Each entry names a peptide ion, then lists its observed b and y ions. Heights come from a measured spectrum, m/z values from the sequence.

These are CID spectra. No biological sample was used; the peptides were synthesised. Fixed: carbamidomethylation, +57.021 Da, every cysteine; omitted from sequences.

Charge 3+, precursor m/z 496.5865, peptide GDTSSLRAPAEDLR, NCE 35
#1 (173.056, 3) b2
#2 (175.119, 2) y1
#3 (266.640, 1) y4++
#4 (274.103, 7) b3
#5 (288.203, 54) y2
#6 (302.158, 1) y5++
#7 (350.685, 22) y6++
#8 (359.180, 3) b7++
#9 (361.135, 5) b4
#10 (386.203, 19) y7++
#11 (394.698, 7) b8++
#12 (403.230, 4) y3
#13 (443.225, 5) b9++
#14 (448.167, 8) b5
#15 (464.254, 24) y8++
#16 (478.743, 67) b10++
#17 (520.796, 29) y9++
#18 (532.273, 6) y4
#19 (543.265, 6) b11++
#20 (561.251, 4) b6
#21 (564.312, 100) y10++
#22 (600.778, 10) b12++
#23 (603.310, 6) y5
#24 (607.828, 31) y11++
#25 (657.320, 2) b13++
#26 (658.352, 40) y12++
#27 (700.362, 13) y6
#28 (715.865, 1) y13++
#29 (717.353, 2) b7
#30 (771.400, 5) y7
#31 (788.390, 6) b8
#32 (885.442, 1) b9
#33 (927.501, 1) y8
#34 (956.480, 1) b10

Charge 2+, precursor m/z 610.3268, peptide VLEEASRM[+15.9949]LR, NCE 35
#1 (175.119, 11) y1
#2 (213.160, 22) b2
#3 (288.203, 11) y2
#4 (339.689, 1) y5++
#5 (342.202, 13) b3
#6 (375.208, 55) y6++
#7 (435.238, 13) y3
#8 (439.729, 100) y7++
#9 (466.729, 14) b8++
#10 (471.245, 12) b4
#11 (504.251, 13) y8++
#12 (523.271, 4) b9++
#13 (542.282, 6) b5
#14 (560.793, 19) y9++
#15 (591.340, 7) y4
#16 (629.314, 3) b6
#17 (678.372, 3) y5
#18 (749.409, 7) y6
#19 (785.415, 31) b7
#20 (878.451, 1) y7
#21 (932.451, 14) b8
#22 (1007.494, 2) y8
#23 (1045.535, 48) b9

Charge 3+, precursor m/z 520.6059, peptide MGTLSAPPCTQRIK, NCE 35
#1 (147.113, 1) y1
#2 (189.069, 3) b2
#3 (260.197, 1) y2
#4 (290.117, 10) b3
#5 (323.206, 1) y5++
#6 (403.201, 7) b4
#7 (403.221, 7) y6++
#8 (416.298, 1) y3
#9 (451.747, 1) y7++
#10 (490.233, 6) b5
#11 (500.274, 36) y8++
#12 (535.792, 32) y9++
#13 (544.357, 2) y4
#14 (561.270, 2) b6
#15 (579.308, 100) y10++
#16 (635.850, 66) y11++
#17 (645.404, 4) y5
#18 (650.810, 2) b12++
#19 (658.323, 1) b7
#20 (686.374, 39) y12++
#21 (707.352, 10) b13++
#22 (714.885, 83) y13++
#23 (755.376, 1) b8
#24 (805.435, 1) y6
#25 (902.488, 1) y7
#26 (915.406, 1) b9
#27 (999.540, 1) y8

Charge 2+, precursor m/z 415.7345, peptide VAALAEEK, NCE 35
#1 (147.113, 4) y1
#2 (171.113, 30) b2
#3 (242.150, 1) b3
#4 (276.155, 6) y2
#5 (295.163, 1) y5++
#6 (330.682, 1) y6++
#7 (355.234, 1) b4
#8 (366.200, 1) y7++
#9 (426.271, 1) b5
#10 (555.314, 4) b6
#11 (589.319, 1) y5
#12 (660.356, 100) y6
#13 (684.356, 8) b7

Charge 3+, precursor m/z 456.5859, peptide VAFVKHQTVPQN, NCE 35
#1 (133.061, 5) y1
#2 (171.113, 2) b2
#3 (261.119, 1) y2
#4 (273.176, 1) b5++
#5 (318.181, 1) b3
#6 (358.172, 4) y3
#7 (476.254, 1) y8++
#8 (505.793, 13) b9++
#9 (525.788, 1) y9++
#10 (545.345, 1) b5
#11 (554.319, 5) b10++
#12 (558.288, 1) y5
#13 (599.322, 7) y10++
#14 (618.348, 100) b11++
#15 (634.841, 1) y11++
#16 (682.404, 1) b6
#17 (686.347, 1) y6
#18 (810.462, 1) b7
#19 (823.406, 1) y7
#20 (911.510, 1) b8
#21 (1010.578, 1) b9
#22 (1107.631, 1) b10

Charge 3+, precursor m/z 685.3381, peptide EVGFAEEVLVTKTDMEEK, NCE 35
#1 (203.103, 1) y3++
#2 (229.118, 1) b2
#3 (276.155, 1) y2
#4 (286.140, 1) b3
#5 (326.136, 1) y5++
#6 (405.198, 1) y3
#7 (433.208, 1) b4
#8 (440.708, 2) y7++
#9 (491.232, 3) y8++
#10 (504.245, 1) b5
#11 (536.238, 2) y4
#12 (540.766, 3) y9++
#13 (597.308, 4) y10++
#14 (633.288, 1) b6
#15 (646.842, 3) y11++
#16 (651.265, 2) y5
#17 (702.374, 1) b13++
#18 (711.363, 7) y12++
#19 (752.313, 2) y6
#20 (759.888, 1) b14++
#21 (762.330, 1) b7
#22 (775.885, 32) y13++
#23 (811.403, 100) y14++
#24 (825.408, 1) b15++
#25 (861.399, 1) b8
#26 (880.408, 1) y7
#27 (884.937, 2) y15++
#28 (889.930, 1) b16++
#29 (913.448, 26) y16++
#30 (954.451, 1) b17++
#31 (962.982, 1) y17++
#32 (974.483, 1) b9
#33 (981.456, 1) y8
#34 (1073.551, 1) b10
#35 (1080.524, 1) y9
#36 (1174.599, 1) b11
#37 (1193.608, 1) y10
#38 (1421.719, 1) y12

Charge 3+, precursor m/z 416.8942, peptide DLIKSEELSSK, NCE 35
#1 (147.113, 1) y1
#2 (161.092, 1) y3++
#3 (217.634, 2) y4++
#4 (229.118, 20) b2
#5 (234.145, 1) y2
#6 (279.168, 1) b5++
#7 (282.155, 1) y5++
#8 (321.177, 8) y3
#9 (342.202, 2) b3
#10 (390.193, 2) y7++
#11 (408.211, 7) b7++
#12 (434.261, 5) y4
#13 (454.240, 12) y8++
#14 (464.753, 1) b8++
#15 (470.297, 1) b4
#16 (510.782, 100) y9++
#17 (551.785, 1) b10++
#18 (557.329, 1) b5
#19 (563.304, 1) y5
#20 (567.324, 1) y10++
#21 (686.372, 1) b6
#22 (692.346, 1) y6
#23 (779.378, 1) y7
#24 (815.415, 2) b7
#25 (928.499, 1) b8

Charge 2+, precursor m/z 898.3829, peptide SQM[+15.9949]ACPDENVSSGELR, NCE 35
#1 (288.203, 3) y2
#2 (363.133, 3) b3
#3 (417.246, 2) y3
#4 (431.225, 1) y8++
#5 (434.170, 5) b4
#6 (474.267, 5) y4
#7 (553.260, 1) y10++
#8 (561.299, 8) y5
#9 (594.201, 20) b5
#10 (601.786, 1) y11++
#11 (648.331, 30) y6
#12 (681.801, 3) y12++
#13 (691.254, 1) b6
#14 (717.320, 1) y13++
#15 (747.400, 6) y7
#16 (790.838, 20) y14++
#17 (806.281, 3) b7
#18 (854.867, 1) y15++
#19 (861.442, 11) y8
#20 (935.323, 3) b8
#21 (990.485, 7) y9
#22 (1049.366, 2) b9
#23 (1105.512, 2) y10
#24 (1148.435, 14) b10
#25 (1202.565, 100) y11
#26 (1235.467, 3) b11
#27 (1322.499, 2) b12
#28 (1362.595, 20) y12
#29 (1379.520, 1) b13
#30 (1433.633, 10) y13
#31 (1508.563, 2) b14
#32 (1580.668, 2) y14
#33 (1621.647, 3) b15

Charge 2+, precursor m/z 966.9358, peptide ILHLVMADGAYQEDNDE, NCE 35
#1 (364.234, 6) b3
#2 (377.130, 3) y3
#3 (447.249, 1) b8++
#4 (477.318, 4) b4
#5 (492.157, 7) y4
#6 (511.279, 1) b10++
#7 (576.387, 23) b5
#8 (592.810, 1) b11++
#9 (621.200, 14) y5
#10 (707.427, 30) b6
#11 (721.361, 4) b13++
#12 (749.258, 31) y6
#13 (778.464, 27) b7
#14 (778.874, 27) b14++
#15 (835.896, 9) b15++
#16 (853.852, 2) y15++
#17 (893.409, 100) b16++
#18 (893.491, 100) b8
#19 (910.394, 4) y16++
#20 (912.322, 36) y7
#21 (950.513, 14) b9
#22 (983.359, 1) y8
#23 (1021.550, 48) b10
#24 (1040.380, 20) y9
#25 (1155.407, 18) y10
#26 (1184.613, 49) b11
#27 (1226.444, 20) y11
#28 (1312.672, 37) b12
#29 (1357.485, 29) y12
#30 (1441.714, 25) b13
#31 (1456.553, 4) y13
#32 (1556.741, 12) b14
#33 (1569.637, 2) y14
#34 (1670.784, 1) b15
#35 (1706.696, 1) y15
#36 (1785.811, 1) b16

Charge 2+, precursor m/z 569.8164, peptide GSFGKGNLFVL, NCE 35
#1 (231.170, 19) y2
#2 (239.126, 1) b5++
#3 (292.129, 1) b3
#4 (349.151, 1) b4
#5 (378.239, 8) y3
#6 (381.201, 1) b8++
#7 (424.255, 1) y8++
#8 (454.735, 28) b9++
#9 (477.246, 16) b5
#10 (491.323, 5) y4
#11 (497.790, 10) y9++
#12 (504.269, 100) b10++
#13 (534.267, 1) b6
#14 (541.306, 1) y10++
#15 (605.366, 1) y5
#16 (648.310, 3) b7
#17 (662.387, 2) y6
#18 (761.394, 19) b8
#19 (790.482, 1) y7
#20 (847.504, 4) y8
#21 (908.462, 50) b9
#22 (994.572, 1) y9
#23 (1007.531, 12) b10

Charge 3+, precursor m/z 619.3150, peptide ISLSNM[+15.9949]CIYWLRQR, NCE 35
#1 (175.119, 1) y1
#2 (201.123, 5) b2
#3 (230.143, 1) y3++
#4 (303.178, 1) y2
#5 (314.207, 1) b3
#6 (379.725, 3) y5++
#7 (401.239, 2) b4
#8 (459.279, 1) y3
#9 (461.256, 7) y6++
#10 (515.282, 5) b5
#11 (517.798, 2) y7++
#12 (572.363, 1) y4
#13 (597.814, 8) y8++
#14 (662.318, 1) b6
#15 (671.331, 8) y9++
#16 (728.353, 28) y10++
#17 (758.442, 1) y5
#18 (771.869, 94) y11++
#19 (777.384, 2) b12++
#20 (822.348, 1) b7
#21 (828.411, 100) y12++
#22 (841.413, 1) b13++
#23 (871.927, 82) y13++
#24 (921.505, 1) y6
#25 (935.432, 1) b8
#26 (1034.589, 1) y7
#27 (1098.496, 1) b9
#28 (1284.575, 1) b10

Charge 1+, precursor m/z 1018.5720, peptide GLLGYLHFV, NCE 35
#1 (284.197, 1) b3
#2 (341.218, 1) b4
#3 (402.214, 18) y3
#4 (504.282, 3) b5
#5 (515.298, 6) y4
#6 (617.366, 3) b6
#7 (678.361, 3) y5
#8 (735.382, 8) y6
#9 (754.425, 58) b7
#10 (848.466, 8) y7
#11 (901.493, 100) b8
#12 (961.551, 1) y8